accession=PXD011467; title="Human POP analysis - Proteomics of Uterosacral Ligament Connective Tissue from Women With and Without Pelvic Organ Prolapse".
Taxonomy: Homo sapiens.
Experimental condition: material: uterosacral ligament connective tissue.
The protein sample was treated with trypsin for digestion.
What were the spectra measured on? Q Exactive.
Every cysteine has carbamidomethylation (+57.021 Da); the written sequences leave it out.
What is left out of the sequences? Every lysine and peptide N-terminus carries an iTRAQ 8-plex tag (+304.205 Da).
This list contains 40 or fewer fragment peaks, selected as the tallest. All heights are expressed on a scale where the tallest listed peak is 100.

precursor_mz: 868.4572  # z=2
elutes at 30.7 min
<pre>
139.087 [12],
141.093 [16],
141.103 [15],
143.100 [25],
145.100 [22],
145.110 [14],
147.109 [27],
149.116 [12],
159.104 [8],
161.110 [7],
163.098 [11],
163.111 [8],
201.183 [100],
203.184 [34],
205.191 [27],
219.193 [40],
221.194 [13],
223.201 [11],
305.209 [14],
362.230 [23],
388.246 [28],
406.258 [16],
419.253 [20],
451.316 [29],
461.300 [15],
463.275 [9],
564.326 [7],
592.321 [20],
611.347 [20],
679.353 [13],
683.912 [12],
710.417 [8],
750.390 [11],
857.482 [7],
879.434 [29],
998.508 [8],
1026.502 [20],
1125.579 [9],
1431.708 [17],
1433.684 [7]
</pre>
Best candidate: TGESAEFVCK - near certain, 99%
Elemental formula: C61[13C]14H122N18[15N]2O24S; Theoretical neutral mass: 1734.9072 Da; Share of listed intensity explained: 29%; Backbone bonds with an ion: 9 of 9; Protein: Complement factor H-related protein 1 (CFHR1, Q03591); Protein positions: 292-301; Species: Homo sapiens; Neutral mass: 1734.900 Da; Residues the ladder does not order: none
Identified fragments:
305.209  intact tag
406.258  b1+
451.316  y1+
463.275  b2+
564.326  a3+
592.321  b3+
611.347  y2+
679.353  b4+
710.417  y3+
750.390  b5+
857.482  y4+
879.434  b6+
998.508  a7+
1026.502  b7+
1125.579  b8+